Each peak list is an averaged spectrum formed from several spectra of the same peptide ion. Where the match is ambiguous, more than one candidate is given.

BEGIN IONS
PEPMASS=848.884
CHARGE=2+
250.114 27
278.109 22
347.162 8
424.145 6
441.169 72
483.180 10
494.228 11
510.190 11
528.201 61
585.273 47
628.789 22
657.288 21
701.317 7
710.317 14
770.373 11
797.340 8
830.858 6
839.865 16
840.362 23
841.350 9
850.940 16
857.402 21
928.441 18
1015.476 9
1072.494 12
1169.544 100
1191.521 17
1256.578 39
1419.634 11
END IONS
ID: NYYSPGSASLYFGDR 99%
Molecular formula: C77H105N19O25
Share of listed intensity explained: 92%
Cleavages seen: 11 of 14
Stretches of unproven order: N1-Y2, G13-R15
Fragment ions: 250.114 -> a2, 278.109 -> b2, 347.162 -> y3, 424.145 -> b3-NH3, 441.169 -> b3, 483.180 -> YFGD internal, 494.228 -> y4, 510.190 -> b4-H2O, 528.201 -> b4, 585.273 -> y11++, 628.789 -> y12++, 657.288 -> y5, 701.317 -> y13-H2O++, 710.317 -> y13++, 770.373 -> y6, 839.865 -> p-H2O++, 840.362 -> p-H2O++ M+1, 857.402 -> y7, 928.441 -> y8, 1015.476 -> y9, 1072.494 -> y10, 1169.544 -> y11, 1256.578 -> y12, 1419.634 -> y13

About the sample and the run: The sample derives from Zea mays. Fragmentation used: CID.